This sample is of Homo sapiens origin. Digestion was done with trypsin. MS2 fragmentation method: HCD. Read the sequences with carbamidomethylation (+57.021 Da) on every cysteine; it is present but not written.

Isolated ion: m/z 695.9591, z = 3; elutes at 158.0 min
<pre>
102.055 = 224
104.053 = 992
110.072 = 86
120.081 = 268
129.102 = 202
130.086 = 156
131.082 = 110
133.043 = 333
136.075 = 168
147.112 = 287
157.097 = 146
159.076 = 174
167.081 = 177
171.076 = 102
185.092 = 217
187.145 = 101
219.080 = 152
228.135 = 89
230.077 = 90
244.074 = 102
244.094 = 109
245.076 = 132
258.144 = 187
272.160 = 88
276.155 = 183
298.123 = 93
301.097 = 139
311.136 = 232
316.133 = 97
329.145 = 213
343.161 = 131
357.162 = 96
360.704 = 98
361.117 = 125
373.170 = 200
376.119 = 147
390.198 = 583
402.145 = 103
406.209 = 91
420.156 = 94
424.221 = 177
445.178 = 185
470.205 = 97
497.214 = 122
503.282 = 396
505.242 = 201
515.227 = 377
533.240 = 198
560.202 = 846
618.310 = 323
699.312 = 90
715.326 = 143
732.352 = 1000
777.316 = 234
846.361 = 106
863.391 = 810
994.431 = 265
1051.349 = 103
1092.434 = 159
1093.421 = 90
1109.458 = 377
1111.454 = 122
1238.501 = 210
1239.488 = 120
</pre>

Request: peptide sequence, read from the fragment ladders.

For the precursor at m/z 695.9591 in charge state 3+, the neutral mass is 2084.855 Da.

Start at 19.018 (water plus a proton) and follow the y series from the C-terminus:
y1 147.112: +128.094 = K
y2 276.155: +129.043 = E
y3 390.198: +114.043 = N
y4 503.282: +113.084 = L/I
y5 618.310: +115.028 = D
y6 732.352: +114.042 = N
y7 863.391: +131.039 = M
y8 994.431: +131.040 = M
y9 1109.458: +115.027 = D
y10 1238.501: +129.043 = E
From: last y ion; to: whole peptide (MH+); difference: 847.36 = a gap that this step does not resolve

In the b series, reading runs from the N-terminus and begins at a proton (1.007):
b2 159.076: +158.069 = a gap, perhaps A + S, or G + T
b4 420.156: +261.080 = a gap, perhaps C(+57.02) + T, or M(+15.99) + N
b5 533.240: +113.084 = L/I
b(n) 1092.434: +559.194 = a gap that this step does not resolve

Given the precursor mass, the b ion at 533.240 and the y ion at 1238.501 break bonds that are 315.13 apart: a gap, perhaps E + W

Together the steps give <gap 158.069><gap 261.080>L<gap 315.13>EDMMNDLNEK, with each open stretch written as its mass. Read L as L or I.

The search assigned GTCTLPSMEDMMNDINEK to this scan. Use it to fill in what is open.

GT accounts for the 158.069 gap (calc. 158.069).
C(+57.02)T accounts for the 261.080 gap (calc. 261.078).
PSM accounts for the 315.13 gap (calc. 315.125).
Its calculated mass is 2084.852 Da, and the precursor gives 2084.855.

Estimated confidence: 0.99
Fragment annotation:
102.055 → E immonium
104.053 → M immonium
129.102 → y(1)-H2O
130.086 → y(1)-NH3
131.082 → a(2)
133.043 → C(cam) immonium
147.112 → y(1)
157.097 → internal PS-CO
159.076 → b(2)
167.081 → internal PS-H2O
185.092 → internal PS
219.080 → internal SM
228.135 → internal IN
230.077 → internal ND
244.094 → internal NE
245.076 → internal ED
258.144 → y(2)-H2O
276.155 → y(2)
298.123 → internal PSM-H2O
301.097 → b(3)-H2O
316.133 → internal PSM
343.161 → internal NDI
361.117 → internal MND
373.170 → y(3)-NH3
376.119 → internal MED
390.198 → y(3)
402.145 → b(4)-H2O
420.156 → b(4)
445.178 → internal PSME
503.282 → y(4)
505.242 → a(5)
515.227 → b(5)-H2O
533.240 → b(5)
560.202 → internal PSMED
618.310 → y(5)
699.312 → b(7)-H2O
715.326 → y(6)-NH3
732.352 → y(6)
777.316 → y(13)++
846.361 → y(7)-NH3
863.391 → y(7)
994.431 → y(8)
1092.434 → b(10)
1109.458 → y(9)
1238.501 → y(10)